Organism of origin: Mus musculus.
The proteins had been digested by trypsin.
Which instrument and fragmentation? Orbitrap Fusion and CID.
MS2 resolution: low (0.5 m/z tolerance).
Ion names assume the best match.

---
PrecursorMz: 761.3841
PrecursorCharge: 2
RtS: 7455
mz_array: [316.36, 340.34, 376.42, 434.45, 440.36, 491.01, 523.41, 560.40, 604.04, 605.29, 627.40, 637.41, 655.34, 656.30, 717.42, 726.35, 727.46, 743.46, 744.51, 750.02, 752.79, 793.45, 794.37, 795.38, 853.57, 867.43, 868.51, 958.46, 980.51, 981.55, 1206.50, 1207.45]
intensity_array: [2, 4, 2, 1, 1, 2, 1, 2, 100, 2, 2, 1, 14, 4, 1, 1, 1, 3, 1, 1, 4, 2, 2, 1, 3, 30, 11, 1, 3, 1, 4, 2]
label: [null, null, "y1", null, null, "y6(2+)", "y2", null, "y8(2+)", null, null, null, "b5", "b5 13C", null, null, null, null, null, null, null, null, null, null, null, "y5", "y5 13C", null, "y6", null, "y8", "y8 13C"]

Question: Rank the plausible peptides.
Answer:
1) WEPELPSC[Carbamidomethyl]FK[TMT6plex], high, 99%

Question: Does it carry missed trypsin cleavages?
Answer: Zero.

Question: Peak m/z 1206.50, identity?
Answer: m/z 1206.50 is assigned as y8, that is, the last 8 residues (PELPSCFK), charge 1+.

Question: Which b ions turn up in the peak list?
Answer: b5.